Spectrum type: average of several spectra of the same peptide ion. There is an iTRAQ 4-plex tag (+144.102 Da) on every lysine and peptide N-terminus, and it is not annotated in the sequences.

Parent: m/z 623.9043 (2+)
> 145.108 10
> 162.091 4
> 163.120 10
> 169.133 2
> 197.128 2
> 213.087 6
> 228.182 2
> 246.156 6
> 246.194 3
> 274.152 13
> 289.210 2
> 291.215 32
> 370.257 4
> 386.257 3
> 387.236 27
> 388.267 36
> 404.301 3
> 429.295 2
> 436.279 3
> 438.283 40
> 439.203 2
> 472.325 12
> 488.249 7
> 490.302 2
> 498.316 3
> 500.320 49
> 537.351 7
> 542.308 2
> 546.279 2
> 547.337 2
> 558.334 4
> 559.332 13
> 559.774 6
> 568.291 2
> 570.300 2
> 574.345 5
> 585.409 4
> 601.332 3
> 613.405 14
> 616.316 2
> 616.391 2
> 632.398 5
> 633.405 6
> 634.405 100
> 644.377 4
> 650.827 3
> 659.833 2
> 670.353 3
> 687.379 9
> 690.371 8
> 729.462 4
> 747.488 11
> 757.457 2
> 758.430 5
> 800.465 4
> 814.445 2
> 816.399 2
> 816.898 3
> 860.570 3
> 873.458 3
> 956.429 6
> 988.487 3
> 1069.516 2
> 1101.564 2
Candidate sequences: {"EILIPVFK": "secure, 99%"}
Elemental formula: C56[13C]6H103N11[15N]2O13; Theoretical neutral mass: 1245.7940 Da; Backbone bonds with an ion: 7 of 7
Fragment assignments:
> 145.108 10 cleaved tag
> 162.091 4 n/a
> 163.120 10 n/a
> 169.133 2 PV-CO internal
> 197.128 2 PV internal
> 213.087 6 n/a
> 228.182 2 n/a
> 246.156 6 a(1)
> 246.194 3 n/a
> 274.152 13 b(1)
> 289.210 2 n/a
> 291.215 32 y(1)
> 370.257 4 n/a
> 386.257 3 n/a
> 387.236 27 b(2)
> 388.267 36 n/a
> 404.301 3 n/a
> 429.295 2 n/a
> 436.279 3 n/a
> 438.283 40 y(2)
> 439.203 2 n/a
> 472.325 12 a(3)
> 488.249 7 n/a
> 490.302 2 n/a
> 498.316 3 n/a
> 500.320 49 b(3)
> 537.351 7 y(3)
> 542.308 2 n/a
> 546.279 2 n/a
> 547.337 2 n/a
> 558.334 4 n/a
> 559.332 13 n/a
> 559.774 6 n/a
> 568.291 2 n/a
> 570.300 2 n/a
> 574.345 5 n/a
> 585.409 4 a(4)
> 601.332 3 n/a
> 613.405 14 b(4)
> 616.316 2 n/a
> 616.391 2 y(4)-H2O
> 632.398 5 n/a
> 633.405 6 n/a
> 634.405 100 y(4)
> 644.377 4 n/a
> 650.827 3 n/a
> 659.833 2 n/a
> 670.353 3 n/a
> 687.379 9 n/a
> 690.371 8 n/a
> 729.462 4 n/a
> 747.488 11 y(5)
> 757.457 2 n/a
> 758.430 5 n/a
> 800.465 4 n/a
> 814.445 2 n/a
> 816.399 2 n/a
> 816.898 3 n/a
> 860.570 3 y(6)
> 873.458 3 n/a
> 956.429 6 n/a
> 988.487 3 n/a
> 1069.516 2 n/a
> 1101.564 2 n/a

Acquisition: The sample was obtained from Plasmodium falciparum. Fragmentation by HCD.